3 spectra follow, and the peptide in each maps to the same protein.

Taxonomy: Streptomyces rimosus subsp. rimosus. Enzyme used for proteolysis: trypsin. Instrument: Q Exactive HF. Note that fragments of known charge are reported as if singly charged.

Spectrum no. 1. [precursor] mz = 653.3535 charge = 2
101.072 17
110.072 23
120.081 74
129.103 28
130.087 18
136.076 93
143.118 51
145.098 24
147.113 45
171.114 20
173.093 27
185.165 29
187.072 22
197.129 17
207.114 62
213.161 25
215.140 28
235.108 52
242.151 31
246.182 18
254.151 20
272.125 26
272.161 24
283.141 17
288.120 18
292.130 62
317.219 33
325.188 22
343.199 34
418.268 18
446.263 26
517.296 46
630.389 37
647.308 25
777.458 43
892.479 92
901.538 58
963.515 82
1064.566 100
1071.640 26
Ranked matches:
1. AGITADFIAEAVK: confident
Peak labels: 147.113 y1 +K | 246.182 y2 +V | 317.219 y3 +A | 446.263 y4 +E | 517.296 y5 +A | 630.389 y6 +I | 777.458 y7 +F | 892.479 y8 +D | 963.515 y9 +A | 1064.566 y10 +T | 242.151 b3 +AGI | 343.199 b4 +T | 129.103 y1-H2O | 130.087 y1-NH3 | 325.188 b4-H2O | 101.072 a2 | 143.118 int(GI-CO) | 145.098 int(TA-CO) | 171.114 int(GI) | 173.093 int(TA) | 187.072 int(AD) | 197.129 int(IT-H2O) | 215.140 int(IT) | 254.151 int(GIT-H2O) | 272.125 int(AEA) | 272.161 int(GIT) | 288.120 int(TAD) | 120.081 Imm-F

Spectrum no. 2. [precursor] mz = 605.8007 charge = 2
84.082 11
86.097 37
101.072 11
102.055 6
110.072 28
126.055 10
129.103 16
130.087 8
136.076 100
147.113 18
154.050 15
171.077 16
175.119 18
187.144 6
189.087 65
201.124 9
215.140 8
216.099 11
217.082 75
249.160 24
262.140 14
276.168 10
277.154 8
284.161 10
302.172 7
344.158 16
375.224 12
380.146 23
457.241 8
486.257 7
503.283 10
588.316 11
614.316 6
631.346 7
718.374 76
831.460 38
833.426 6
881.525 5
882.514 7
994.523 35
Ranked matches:
1. SEYLSQQLDK: confident
Peak labels: 147.113 y1 +K | 262.140 y2 +D | 375.224 y3 +L | 503.283 y4 +Q | 631.346 y5 +Q | 718.374 y6 +S | 831.460 y7 +L | 994.523 y8 +Y | 217.082 b2 +SE | 380.146 b3 +Y | 129.103 y1-H2O | 130.087 y1-NH3 | 486.257 y4-NH3 | 614.316 y5-NH3 | 189.087 a2 | 201.124 int(LS) | 216.099 int(SQ) | 249.160 int(YL-CO) | 277.154 int(YL) | 344.158 int(SQQ) | 457.241 int(LSQQ) | 84.082 Imm-K-NH3 | 86.097 Imm-L/I | 101.072 Imm-Q | 102.055 Imm-E | 136.076 Imm-Y

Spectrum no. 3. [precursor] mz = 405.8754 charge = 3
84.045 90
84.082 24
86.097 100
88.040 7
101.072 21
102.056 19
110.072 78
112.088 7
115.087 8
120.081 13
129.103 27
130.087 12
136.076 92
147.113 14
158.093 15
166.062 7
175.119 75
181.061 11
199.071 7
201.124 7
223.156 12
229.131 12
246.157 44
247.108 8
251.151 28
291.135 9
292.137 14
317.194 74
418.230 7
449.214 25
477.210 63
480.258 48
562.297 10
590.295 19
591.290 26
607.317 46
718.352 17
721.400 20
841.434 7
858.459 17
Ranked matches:
1. EDIHLQYAAR: confident
Peak labels: 175.119 y1 +R | 246.157 y2 +A | 317.194 y3 +A | 480.258 y4 +Y | 721.400 y6 +LQ | 858.459 y7 +H | 158.093 y1-NH3 | 229.131 y2-NH3 | 591.290 y5-NH3 | 841.434 y7-NH3 | 477.210 b4-H2O | 590.295 b5-H2O | 718.352 b6-H2O | 102.056 a1 | 223.156 int(IH-CO) | 251.151 int(IH) | 84.045 Imm-E-H2O | 86.097 Imm-L/I | 88.040 Imm-D | 101.072 Imm-Q | 110.072 Imm-H | 112.088 Imm-R-NH3 | 136.076 Imm-Y

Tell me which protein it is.
Protein translocase subunit SecA (secA, A0ABY3Z7G9).

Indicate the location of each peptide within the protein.
SEYLSQQLDK (454-463), AGITADFIAEAVK (737-749), EDIHLQYAAR (750-759).

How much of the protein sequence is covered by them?
Together they cover 33 out of 942 residues (4%).